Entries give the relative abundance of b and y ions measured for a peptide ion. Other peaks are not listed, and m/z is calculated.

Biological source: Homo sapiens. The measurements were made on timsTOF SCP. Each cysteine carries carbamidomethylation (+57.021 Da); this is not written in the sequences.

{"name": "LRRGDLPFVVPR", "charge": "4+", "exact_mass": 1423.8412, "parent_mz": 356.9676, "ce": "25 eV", "mz": [270.192, 272.172, 299.675, 356.217, 371.240, 404.743, 470.309, 478.277, 598.342], "rel": [0.07, 0.51, 1.00, 0.91, 0.15, 0.84, 0.35, 0.70, 0.57], "assignment": ["b2", "y2", "b5 2+", "b6 2+", "y3", "b7 2+", "y4", "b8 2+", "b5"]}

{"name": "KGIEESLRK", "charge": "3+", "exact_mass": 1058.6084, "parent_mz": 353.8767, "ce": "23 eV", "mz": [299.208, 303.214, 381.211, 416.298, 428.250, 457.259, 466.264, 503.330, 557.293, 632.373, 761.415], "rel": [0.58, 0.37, 0.56, 0.94, 0.93, 0.72, 1.00, 0.66, 0.62, 0.65, 0.44], "assignment": ["b3", "y2", "y6 2+", "y3", "b4", "b8 2+", "y8 2+", "y4", "b5", "y5", "y6"]}

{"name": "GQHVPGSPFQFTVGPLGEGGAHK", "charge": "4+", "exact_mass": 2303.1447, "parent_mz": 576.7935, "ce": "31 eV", "mz": [284.172, 323.146, 328.162, 332.164, 355.209, 380.690, 384.704, 412.230, 422.215, 433.230, 454.225, 461.741, 469.252, 511.275, 518.254, 519.267, 561.799, 576.289, 591.788, 598.294, 635.333, 655.316, 663.321, 720.357, 760.374, 768.400, 772.896, 865.453, 907.442, 922.474, 1021.543, 1035.501, 1122.590, 1283.617], "rel": [0.23, 0.34, 0.37, 0.51, 0.20, 0.52, 0.13, 0.32, 0.32, 0.60, 0.16, 0.54, 0.26, 0.36, 0.35, 0.41, 0.48, 0.18, 0.32, 0.60, 0.37, 1.00, 0.45, 0.21, 0.19, 0.37, 0.33, 0.23, 0.27, 0.31, 0.10, 0.14, 0.07, 0.21], "assignment": ["y2", "b3", "y7 2+", "b7 2+", "y3", "b8 2+", "y8 2+", "y4", "b4", "y9 2+", "b9 2+", "y10 2+", "y5", "y11 2+", "b10 2+", "b5", "y12 2+", "b6", "b11 2+", "y6", "y13 2+", "y7", "b7", "b14 2+", "b8", "y8", "y15 2+", "y9", "b9", "y10", "y11", "b10", "y12", "b12"]}

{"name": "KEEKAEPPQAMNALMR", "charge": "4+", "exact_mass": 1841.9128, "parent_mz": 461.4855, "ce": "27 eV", "mz": [293.663, 306.159, 387.187, 406.711, 419.243, 455.237, 490.281, 519.267, 554.785, 586.320, 604.324, 620.306, 677.327, 712.846, 715.362, 735.364, 806.401, 812.415, 1108.563], "rel": [0.05, 0.76, 0.20, 0.99, 0.71, 0.57, 1.00, 0.73, 0.72, 0.30, 0.92, 0.31, 0.45, 0.77, 0.32, 0.54, 0.45, 0.12, 0.24], "assignment": ["b5 2+", "y2", "b3", "b7 2+", "y3", "b8 2+", "y4", "b9 2+", "b10 2+", "b5", "y5", "b11 2+", "b12 2+", "b13 2+", "b6", "y6", "y7", "b7", "b10"]}

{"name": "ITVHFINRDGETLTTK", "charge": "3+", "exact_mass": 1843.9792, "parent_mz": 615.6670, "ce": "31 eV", "mz": [248.160, 349.208, 451.266, 491.285, 510.770, 563.340, 598.335, 624.333, 692.354, 697.867, 748.896, 749.404, 766.397, 799.420, 815.931, 866.455, 1247.659], "rel": [0.36, 0.42, 0.14, 0.37, 0.24, 0.22, 0.37, 0.42, 0.33, 1.00, 0.18, 0.20, 0.67, 0.37, 0.45, 0.29, 0.17], "assignment": ["y2", "y3", "b4", "b8 2+", "y9 2+", "y5", "b5", "y11 2+", "b12 2+", "y12 2+", "b13 2+", "y7", "y13 2+", "b14 2+", "y14 2+", "y15 2+", "y11"]}

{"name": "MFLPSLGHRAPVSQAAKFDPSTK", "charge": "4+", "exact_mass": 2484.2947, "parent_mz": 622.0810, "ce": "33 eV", "mz": [279.116, 392.200, 432.245, 520.279, 547.272, 689.369, 694.341, 832.440, 893.473, 898.974, 1179.600], "rel": [0.43, 0.22, 1.00, 0.70, 0.22, 0.39, 0.22, 0.44, 0.22, 0.35, 0.10], "assignment": ["b2", "b3", "y4", "b9 2+", "y5", "b6", "y6", "b16 2+", "y8", "y17 2+", "y11"]}

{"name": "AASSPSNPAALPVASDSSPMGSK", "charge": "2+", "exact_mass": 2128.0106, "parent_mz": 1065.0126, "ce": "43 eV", "mz": [519.260, 615.273, 693.324, 808.351, 854.400, 966.420, 967.484, 1064.537, 1065.488, 1162.541], "rel": [0.57, 0.51, 0.49, 0.37, 0.58, 0.46, 0.62, 0.79, 1.00, 0.48], "assignment": ["y5", "b7", "y7", "y8", "b10", "y10", "b11", "b12", "y11", "y12"]}

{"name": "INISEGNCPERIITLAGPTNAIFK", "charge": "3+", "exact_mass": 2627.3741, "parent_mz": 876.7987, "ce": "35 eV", "mz": [341.218, 395.727, 428.250, 478.302, 557.293, 592.345, 692.338, 728.357, 748.880, 790.446, 799.404, 822.478, 847.467, 855.946, 871.004, 891.464, 918.504, 919.975, 1008.041, 1031.588, 1036.552, 1101.073, 1132.636, 1144.589, 1245.720], "rel": [0.68, 1.00, 0.53, 0.30, 0.67, 0.37, 0.90, 0.50, 0.66, 0.41, 0.74, 0.76, 0.43, 0.59, 0.36, 0.59, 0.46, 0.41, 0.40, 0.32, 0.46, 0.66, 0.25, 0.66, 0.21], "assignment": ["b3", "y7 2+", "b4", "y4", "b5", "y5", "b12 2+", "b7", "b13 2+", "y7", "b14 2+", "y15 2+", "y8", "b15 2+", "y16 2+", "b16 2+", "y9", "b17 2+", "y18 2+", "y10", "y19 2+", "y20 2+", "y11", "y21 2+", "y12"]}

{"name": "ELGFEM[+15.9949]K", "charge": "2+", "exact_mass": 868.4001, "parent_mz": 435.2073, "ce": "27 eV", "mz": [243.134, 294.148, 300.155, 423.191, 570.259, 627.281, 740.365], "rel": [0.54, 0.65, 0.36, 0.51, 0.35, 1.00, 0.24], "assignment": ["b2", "y2", "b3", "y3", "y4", "y5", "y6"]}

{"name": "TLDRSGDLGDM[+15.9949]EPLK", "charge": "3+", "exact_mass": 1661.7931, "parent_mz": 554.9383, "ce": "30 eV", "mz": [260.197, 317.167, 357.250, 486.292, 630.321, 633.328, 667.324, 724.838, 745.348, 748.355, 781.380, 805.376, 858.432, 915.453, 918.460, 1030.480, 1033.487], "rel": [0.35, 0.80, 0.38, 0.37, 0.30, 0.37, 0.26, 0.67, 0.72, 0.40, 1.00, 0.34, 0.16, 0.27, 0.12, 0.18, 0.25], "assignment": ["y2", "y5 2+", "y3", "y4", "b6", "y5", "y12 2+", "y13 2+", "b7", "y6", "y14 2+", "y7", "b8", "b9", "y8", "b10", "y9"]}

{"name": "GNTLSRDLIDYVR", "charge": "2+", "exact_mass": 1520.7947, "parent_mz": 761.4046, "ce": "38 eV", "mz": [437.251, 552.278, 744.363, 778.446, 893.473, 1085.559], "rel": [0.41, 1.00, 0.55, 0.39, 0.27, 0.72], "assignment": ["y3", "y4", "b7", "y6", "y7", "b10"]}

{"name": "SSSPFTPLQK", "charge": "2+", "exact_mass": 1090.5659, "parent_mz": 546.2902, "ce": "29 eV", "mz": [388.255, 485.308, 506.225, 586.356, 607.272, 704.325, 733.424, 830.477, 917.509], "rel": [0.24, 0.94, 0.52, 0.57, 0.30, 0.63, 1.00, 0.73, 0.27], "assignment": ["y3", "y4", "b5", "y5", "b6", "b7", "y6", "y7", "y8"]}

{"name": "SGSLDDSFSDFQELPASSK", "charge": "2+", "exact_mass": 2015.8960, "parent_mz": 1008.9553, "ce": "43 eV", "mz": [321.177, 392.214, 460.204, 489.267, 575.231, 602.351, 662.263, 731.393, 809.331, 896.363, 1006.520, 1011.390, 1121.547, 1208.579, 1355.648], "rel": [0.61, 0.34, 0.40, 1.00, 0.41, 0.36, 0.46, 0.38, 0.32, 0.28, 0.33, 0.29, 0.41, 0.27, 0.31], "assignment": ["y3", "y4", "b5", "y5", "b6", "y6", "b7", "y7", "b8", "b9", "y9", "b10", "y10", "y11", "y12"]}

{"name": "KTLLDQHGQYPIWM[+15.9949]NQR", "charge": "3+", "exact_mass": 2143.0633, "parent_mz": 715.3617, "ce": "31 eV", "mz": [375.671, 417.220, 447.246, 456.318, 480.740, 511.275, 562.271, 564.256, 571.345, 592.807, 697.875, 750.335, 836.462, 844.884, 864.432, 957.968, 960.472, 1008.491, 1021.543, 1123.535, 1184.606], "rel": [0.90, 0.67, 0.74, 0.30, 1.00, 0.71, 0.64, 0.34, 0.45, 0.52, 0.49, 0.52, 0.31, 0.38, 0.54, 0.37, 0.29, 0.63, 0.39, 0.34, 0.19], "assignment": ["y5 2+", "y3", "b8 2+", "b4", "y7 2+", "b9 2+", "y8 2+", "y4", "b5", "b10 2+", "b12 2+", "y5", "b7", "y13 2+", "b14 2+", "y15 2+", "y7", "y16 2+", "b9", "y8", "b10"]}